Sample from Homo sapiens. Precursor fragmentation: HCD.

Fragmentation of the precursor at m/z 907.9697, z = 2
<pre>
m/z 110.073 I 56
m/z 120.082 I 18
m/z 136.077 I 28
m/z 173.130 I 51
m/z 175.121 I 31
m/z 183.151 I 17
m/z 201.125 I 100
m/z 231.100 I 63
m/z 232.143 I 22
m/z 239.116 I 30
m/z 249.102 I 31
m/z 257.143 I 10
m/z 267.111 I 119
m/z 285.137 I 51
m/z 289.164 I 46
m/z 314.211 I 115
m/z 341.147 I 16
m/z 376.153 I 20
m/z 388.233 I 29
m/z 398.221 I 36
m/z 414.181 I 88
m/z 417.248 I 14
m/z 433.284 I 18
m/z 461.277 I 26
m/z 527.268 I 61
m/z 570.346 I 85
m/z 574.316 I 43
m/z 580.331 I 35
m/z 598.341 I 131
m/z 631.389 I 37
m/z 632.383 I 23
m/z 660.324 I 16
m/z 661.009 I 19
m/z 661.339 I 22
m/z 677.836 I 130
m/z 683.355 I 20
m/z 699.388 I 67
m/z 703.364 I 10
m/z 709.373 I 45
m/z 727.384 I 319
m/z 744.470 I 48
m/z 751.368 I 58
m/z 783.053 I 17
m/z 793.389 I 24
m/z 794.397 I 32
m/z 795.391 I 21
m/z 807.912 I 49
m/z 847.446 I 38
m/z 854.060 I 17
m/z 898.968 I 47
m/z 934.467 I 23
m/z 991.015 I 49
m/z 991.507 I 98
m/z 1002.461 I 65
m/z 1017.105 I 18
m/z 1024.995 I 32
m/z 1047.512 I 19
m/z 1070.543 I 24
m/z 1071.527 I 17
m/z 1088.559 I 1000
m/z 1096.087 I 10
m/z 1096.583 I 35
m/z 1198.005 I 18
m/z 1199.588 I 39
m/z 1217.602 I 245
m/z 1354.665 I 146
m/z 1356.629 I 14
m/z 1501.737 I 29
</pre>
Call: TVLFHEPGSSSVWVGGR
Probability correct: 0.99
Alternatives: -
Modified residues: none | Chemical formula: C82H123N23O24 | Calculated monoisotopic mass: 1813.9111 Da | Mass error: +7.6 ppm | Share of listed intensity explained: 83% | Order not shown by the fragments: T1-V2, G8-S9, S10-V12
Fragment annotation:
- y11, 1088.559
- b6, 727.384
- y12, 1217.602
- y13, 1354.665
- b5, 598.341
- y13++, 677.836
- internal HE, 267.111
- b3, 314.211
- b2, 201.125
- y10, 991.507
- internal FHE, 414.181
- a5, 570.346
- a6, 699.388
- internal LFHE, 527.268
- y14++, 751.368
- immonium H, 110.073
- internal FH, 285.137
- a2, 173.130
- y15++, 807.912
- p-H2O++, 898.968
- y3, 289.164
- b6-H2O, 709.373
- y5, 574.316
- y12-H2O, 1199.588
- y8, 847.446
- internal LFH, 398.221
- b5-H2O, 580.331
- y1, 175.121
- internal HE-H2O, 249.102
- internal HE-CO, 239.116
- y4, 388.233
- y14, 1501.737
- b4, 461.277
- y11-H2O, 1070.543
- y2, 232.143
- a4, 433.284
- immonium F, 120.082
- y11-NH3, 1071.527
- internal FH-CO, 257.143